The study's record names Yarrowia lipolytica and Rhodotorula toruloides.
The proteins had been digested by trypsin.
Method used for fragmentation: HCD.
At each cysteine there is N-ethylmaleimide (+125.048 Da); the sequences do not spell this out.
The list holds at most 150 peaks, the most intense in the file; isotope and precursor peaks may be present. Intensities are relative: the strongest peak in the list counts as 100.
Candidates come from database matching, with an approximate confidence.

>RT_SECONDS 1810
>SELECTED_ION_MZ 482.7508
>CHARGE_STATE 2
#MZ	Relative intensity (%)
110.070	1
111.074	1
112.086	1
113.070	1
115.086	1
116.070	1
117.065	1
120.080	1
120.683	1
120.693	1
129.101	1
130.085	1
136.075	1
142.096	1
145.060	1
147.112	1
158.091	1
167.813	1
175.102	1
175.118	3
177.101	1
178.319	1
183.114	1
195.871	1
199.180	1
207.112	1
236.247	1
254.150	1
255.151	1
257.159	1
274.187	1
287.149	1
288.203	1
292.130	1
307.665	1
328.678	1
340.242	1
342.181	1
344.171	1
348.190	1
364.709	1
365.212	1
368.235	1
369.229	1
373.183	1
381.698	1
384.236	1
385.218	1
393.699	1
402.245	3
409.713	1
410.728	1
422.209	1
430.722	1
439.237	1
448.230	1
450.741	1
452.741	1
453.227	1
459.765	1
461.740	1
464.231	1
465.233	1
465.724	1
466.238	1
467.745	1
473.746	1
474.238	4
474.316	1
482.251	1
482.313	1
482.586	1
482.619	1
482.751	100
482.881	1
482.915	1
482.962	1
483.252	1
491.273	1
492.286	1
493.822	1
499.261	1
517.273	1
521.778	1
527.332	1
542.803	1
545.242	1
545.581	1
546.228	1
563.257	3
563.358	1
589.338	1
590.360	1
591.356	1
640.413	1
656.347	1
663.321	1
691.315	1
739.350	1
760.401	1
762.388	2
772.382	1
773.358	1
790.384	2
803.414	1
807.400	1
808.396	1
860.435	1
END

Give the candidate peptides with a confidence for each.
SGFRDQVR
Estimated probability: 99%

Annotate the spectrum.
112.09 imm(R-NH3); 117.07 a2; 120.08 imm(F); 145.06 b2; 158.09 y1-NH3; 175.12 y1; 257.16 y2-NH3; 274.19 y2; 292.13 b3; 328.68 y5-NH3 2+; 384.24 y3-H2O; 385.22 y3-NH3; 402.25 y3; 410.73 y6 2+; 430.72 y7-NH3 2+; 439.24 y7 2+; 448.23 b4; 473.75 prec-H2O 2+; 474.24 prec-NH3 2+; 482.75 prec 2+; 499.26 y4-H2O; 517.27 y4; 545.24 b5-H2O; 546.23 b5-NH3; 563.26 b5; 656.35 y5-NH3; 663.32 a6; 691.32 b6; 762.39 a7; 772.38 b7-H2O; 773.36 b7-NH3; 790.38 b7; 803.41 y6-NH3; 860.44 y7-NH3

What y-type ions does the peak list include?
y1, y2, y3, y4, y6 and y7.

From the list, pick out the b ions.
b2, b3, b4, b5, b6 and b7.

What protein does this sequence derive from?
cysteine--tRNA ligase (RHTO0S_09e04852g, A0A061B3H2, Rhodotorula toruloides), residues 696 to 703 (other genes whose proteins hold it: 2).